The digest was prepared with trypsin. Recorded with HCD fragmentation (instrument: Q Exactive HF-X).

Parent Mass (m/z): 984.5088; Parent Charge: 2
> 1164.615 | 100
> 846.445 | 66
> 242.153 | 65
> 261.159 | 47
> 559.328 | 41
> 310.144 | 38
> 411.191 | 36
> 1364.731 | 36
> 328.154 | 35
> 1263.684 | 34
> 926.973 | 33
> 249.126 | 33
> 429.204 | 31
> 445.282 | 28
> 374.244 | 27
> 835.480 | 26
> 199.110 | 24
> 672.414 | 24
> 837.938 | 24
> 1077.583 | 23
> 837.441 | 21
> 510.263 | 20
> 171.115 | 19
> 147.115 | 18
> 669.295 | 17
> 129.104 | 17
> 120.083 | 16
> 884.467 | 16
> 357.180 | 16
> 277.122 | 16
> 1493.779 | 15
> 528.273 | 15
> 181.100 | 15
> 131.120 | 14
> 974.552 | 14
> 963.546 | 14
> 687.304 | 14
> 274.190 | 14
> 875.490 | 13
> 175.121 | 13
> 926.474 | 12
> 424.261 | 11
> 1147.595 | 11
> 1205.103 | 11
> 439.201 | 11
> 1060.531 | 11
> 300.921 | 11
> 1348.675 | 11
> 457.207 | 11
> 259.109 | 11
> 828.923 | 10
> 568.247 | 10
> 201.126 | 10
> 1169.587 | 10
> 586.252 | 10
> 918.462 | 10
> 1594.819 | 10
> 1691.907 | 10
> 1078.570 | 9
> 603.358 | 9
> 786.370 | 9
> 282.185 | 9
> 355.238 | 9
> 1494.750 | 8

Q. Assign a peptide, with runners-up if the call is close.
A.
1. EFPTETVSNQYLNALNK (confidence 0.90)

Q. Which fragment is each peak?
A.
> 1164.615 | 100 y10
> 846.445 | 66 y15^2
> 242.153 | 65 ?
> 261.159 | 47 y2
> 559.328 | 41 y5
> 310.144 | 38 int(PTE-H2O)
> 411.191 | 36 ?
> 1364.731 | 36 y12
> 328.154 | 35 int(PTE)
> 1263.684 | 34 y11
> 926.973 | 33 ?
> 249.126 | 33 a2
> 429.204 | 31 int(PTET)
> 445.282 | 28 y4
> 374.244 | 27 y3
> 835.480 | 26 y7
> 199.110 | 24 int(PT)
> 672.414 | 24 y6
> 837.938 | 24 y15-NH3^2
> 1077.583 | 23 y9
> 837.441 | 21 y15-H2O^2
> 510.263 | 20 ?
> 171.115 | 19 int(PT-CO)
> 147.115 | 18 y1
> 669.295 | 17 ?
> 129.104 | 17 y1-H2O
> 120.083 | 16 F immonium
> 884.467 | 16 ?
> 357.180 | 16 ?
> 277.122 | 16 b2
> 1493.779 | 15 y13
> 528.273 | 15 int(PTETV)
> 181.100 | 15 int(PT-H2O)
> 131.120 | 14 ?
> 974.552 | 14 ?
> 963.546 | 14 y8
> 687.304 | 14 b6-H2O
> 274.190 | 14 ?
> 875.490 | 13 ?
> 175.121 | 13 ?
> 926.474 | 12 ?
> 424.261 | 11 ?
> 1147.595 | 11 y10-NH3
> 1205.103 | 11 ?
> 439.201 | 11 ?
> 1060.531 | 11 ?
> 300.921 | 11 ?
> 1348.675 | 11 ?
> 457.207 | 11 ?
> 259.109 | 11 b2-H2O
> 828.923 | 10 ?
> 568.247 | 10 ?
> 201.126 | 10 int(TV)
> 1169.587 | 10 ?
> 586.252 | 10 b5-H2O
> 918.462 | 10 ?
> 1594.819 | 10 y14
> 1691.907 | 10 ?
> 1078.570 | 9 ?
> 603.358 | 9 ?
> 786.370 | 9 b7-H2O
> 282.185 | 9 ?
> 355.238 | 9 ?
> 1494.750 | 8 ?